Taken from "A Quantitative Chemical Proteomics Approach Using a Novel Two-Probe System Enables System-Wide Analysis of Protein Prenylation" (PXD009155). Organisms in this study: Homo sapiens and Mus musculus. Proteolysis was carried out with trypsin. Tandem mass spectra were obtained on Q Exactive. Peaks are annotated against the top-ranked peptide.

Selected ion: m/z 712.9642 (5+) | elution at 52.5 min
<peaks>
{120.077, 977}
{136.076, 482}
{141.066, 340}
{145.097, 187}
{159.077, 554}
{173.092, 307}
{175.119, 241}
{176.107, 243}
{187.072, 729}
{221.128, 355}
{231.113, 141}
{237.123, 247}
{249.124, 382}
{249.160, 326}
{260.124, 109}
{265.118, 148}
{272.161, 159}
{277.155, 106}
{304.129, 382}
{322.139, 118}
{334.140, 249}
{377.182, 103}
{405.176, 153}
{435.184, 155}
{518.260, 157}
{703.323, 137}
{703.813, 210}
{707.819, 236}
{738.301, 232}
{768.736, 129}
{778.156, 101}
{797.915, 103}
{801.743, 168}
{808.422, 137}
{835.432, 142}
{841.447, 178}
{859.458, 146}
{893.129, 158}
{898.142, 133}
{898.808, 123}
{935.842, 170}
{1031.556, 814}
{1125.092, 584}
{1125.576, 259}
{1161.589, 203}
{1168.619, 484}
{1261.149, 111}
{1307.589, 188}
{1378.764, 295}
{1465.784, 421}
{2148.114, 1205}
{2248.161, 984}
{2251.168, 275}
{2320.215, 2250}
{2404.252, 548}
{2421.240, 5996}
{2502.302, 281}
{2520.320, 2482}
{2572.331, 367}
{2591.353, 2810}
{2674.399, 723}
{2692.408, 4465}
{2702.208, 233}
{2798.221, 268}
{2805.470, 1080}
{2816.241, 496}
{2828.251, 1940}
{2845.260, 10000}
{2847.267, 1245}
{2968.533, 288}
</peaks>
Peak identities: 175.119 is y(1); 1031.556 is y(9); 1168.619 is y(10); 1378.764 is y(12); 1465.784 is y(13); 797.915 is y(14)++; 2148.114 is y(19); 1125.092 is y(20)++; 2320.215 is y(21); 2421.240 is y(22); 2520.320 is y(23); 2591.353 is y(24); 2692.408 is y(25); 898.142 is y(25)+++; 2805.470 is y(26); 935.842 is y(26)+++; 2968.533 is y(27); 1125.576 is y(31)+++; 187.072 is b(2); 334.140 is b(3); 435.184 is b(4); 2404.252 is y(22)-NH3; 2502.302 is y(23)-H2O; 2674.399 is y(25)-H2O; 738.301 is b(7)-H2O; 159.077 is a(2); 145.097 is internal TA-CO; 173.092 is internal TA; 221.128 is internal FT-CO; 231.113 is internal FT-H2O; 237.123 is internal TY-CO; 249.124 is internal FT; 249.160 is internal YI-CO; 260.124 is internal TGT; 265.118 is internal TY; 272.161 is internal TAV; 277.155 is internal YI; 304.129 is internal GTY-H2O; 322.139 is internal GTY; 136.076 is Imm-Y
Hits: {"GEFTGTYITAVTATS(-h2o)NEIKESPLHGTQNTINKR": "tentative", "GEFTGTYITAVTATSNE(-h2o)IKESPLHGTQNTINKR": "doubtful", "GEFTGTYITAVTAT(-h2o)SNEIKESPLHGTQNTINKR": "doubtful"}
Measured neutral mass: 3559.785 Da